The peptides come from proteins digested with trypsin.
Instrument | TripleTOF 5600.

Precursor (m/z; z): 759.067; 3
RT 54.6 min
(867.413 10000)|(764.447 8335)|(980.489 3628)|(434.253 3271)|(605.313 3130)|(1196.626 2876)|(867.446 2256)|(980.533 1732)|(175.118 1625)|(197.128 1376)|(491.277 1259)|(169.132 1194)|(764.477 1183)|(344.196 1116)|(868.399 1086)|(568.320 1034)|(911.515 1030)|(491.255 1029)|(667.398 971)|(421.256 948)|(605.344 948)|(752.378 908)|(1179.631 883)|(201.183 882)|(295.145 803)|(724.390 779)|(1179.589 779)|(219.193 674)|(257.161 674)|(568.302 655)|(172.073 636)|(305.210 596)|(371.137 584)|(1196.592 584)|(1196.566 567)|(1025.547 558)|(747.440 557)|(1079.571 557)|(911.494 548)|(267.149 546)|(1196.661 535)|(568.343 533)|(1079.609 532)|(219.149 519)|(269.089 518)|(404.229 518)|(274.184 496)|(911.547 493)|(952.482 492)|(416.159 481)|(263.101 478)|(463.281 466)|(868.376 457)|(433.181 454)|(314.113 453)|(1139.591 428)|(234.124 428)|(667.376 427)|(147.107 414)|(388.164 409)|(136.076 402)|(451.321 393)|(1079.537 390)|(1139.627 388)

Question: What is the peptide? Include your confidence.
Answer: (itraq8)-EGNFDLVGNNFPVFFVR
P(correct): 0.99

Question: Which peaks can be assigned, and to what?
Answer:
y1: 175.118
y2: 274.184
y3: 421.256
y4: 568.320
y5: 667.398
y6: 764.447
y7: 911.515
y8: 1025.547
y9: 1139.591
y10: 1196.626
b1: 434.253
b2: 491.277
b3: 605.313
b4: 752.378
b5: 867.413
b6: 980.489
b7: 1079.571
y2-NH3: 257.161
y3-NH3: 404.229
y10-NH3: 1179.589
a2: 463.281
a4: 724.390
internal PV-CO: 169.132
internal GN: 172.073
internal PV: 197.128
internal FD: 263.101
internal FF-CO: 267.149
internal FF: 295.145
internal FPV: 344.196
internal GNNF: 433.181
tag ion: 305.210

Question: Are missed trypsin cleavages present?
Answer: Missed sites: 0.

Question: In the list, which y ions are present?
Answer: y1, y2, y3, y4, y5, y6, y7, y8, y9 and y10.

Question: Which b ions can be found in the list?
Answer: b1, b2, b3, b4, b5, b6 and b7.

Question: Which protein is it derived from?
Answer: Catalase (Ahy_A07g034852, A0A445CCX1), residues 130 to 146.